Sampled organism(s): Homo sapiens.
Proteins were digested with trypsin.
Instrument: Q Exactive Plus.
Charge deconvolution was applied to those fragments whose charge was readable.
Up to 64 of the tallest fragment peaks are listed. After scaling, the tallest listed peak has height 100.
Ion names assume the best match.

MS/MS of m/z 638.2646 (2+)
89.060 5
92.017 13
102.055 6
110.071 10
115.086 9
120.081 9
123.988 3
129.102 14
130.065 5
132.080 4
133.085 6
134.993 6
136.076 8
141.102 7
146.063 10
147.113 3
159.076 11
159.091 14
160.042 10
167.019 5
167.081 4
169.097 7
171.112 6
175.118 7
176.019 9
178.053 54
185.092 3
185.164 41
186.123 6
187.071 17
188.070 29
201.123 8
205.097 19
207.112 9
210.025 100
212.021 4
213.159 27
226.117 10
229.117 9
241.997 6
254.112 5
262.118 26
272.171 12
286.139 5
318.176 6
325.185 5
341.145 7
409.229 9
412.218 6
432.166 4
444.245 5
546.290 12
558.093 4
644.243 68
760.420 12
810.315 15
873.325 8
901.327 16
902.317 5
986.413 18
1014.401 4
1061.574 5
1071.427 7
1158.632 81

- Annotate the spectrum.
  205.10 = y1 +W | 262.12 = y2 +G | 432.17 = b3 +RDC[Carbamidomethyl] | 644.24 = b5 +PD | 901.33 = b7 +PC[Carbamidomethyl] | 1014.40 = b8 +I | 1071.43 = b9 +G | 986.41 = a8 | 159.09 = immonium W

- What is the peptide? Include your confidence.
  RDC[Carbamidomethyl]PDPC[Carbamidomethyl]IGW 0.99